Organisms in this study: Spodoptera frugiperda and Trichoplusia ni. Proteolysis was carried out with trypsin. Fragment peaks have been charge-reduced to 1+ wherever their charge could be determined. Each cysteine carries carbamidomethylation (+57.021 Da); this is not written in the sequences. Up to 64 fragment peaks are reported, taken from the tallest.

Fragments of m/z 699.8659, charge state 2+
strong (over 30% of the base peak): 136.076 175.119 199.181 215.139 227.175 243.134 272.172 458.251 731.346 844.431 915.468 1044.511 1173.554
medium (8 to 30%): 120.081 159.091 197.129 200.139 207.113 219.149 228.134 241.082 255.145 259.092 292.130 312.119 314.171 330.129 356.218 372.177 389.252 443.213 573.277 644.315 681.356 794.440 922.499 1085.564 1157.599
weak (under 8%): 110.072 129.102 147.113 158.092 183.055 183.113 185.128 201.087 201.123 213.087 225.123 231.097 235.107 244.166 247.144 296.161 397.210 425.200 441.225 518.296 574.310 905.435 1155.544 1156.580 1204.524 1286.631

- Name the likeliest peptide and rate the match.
    ELAYQIYETLR (prob. 99%)

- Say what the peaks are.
  136.076,Y immonium
158.092,y1-NH3
175.119,y1
215.139,a2
225.123,b2-H2O
243.134,b2
296.161,b3-H2O
314.171,b3
389.252,y3
518.296,y4
681.356,y5
794.440,y6
922.499,y7
1085.564,y8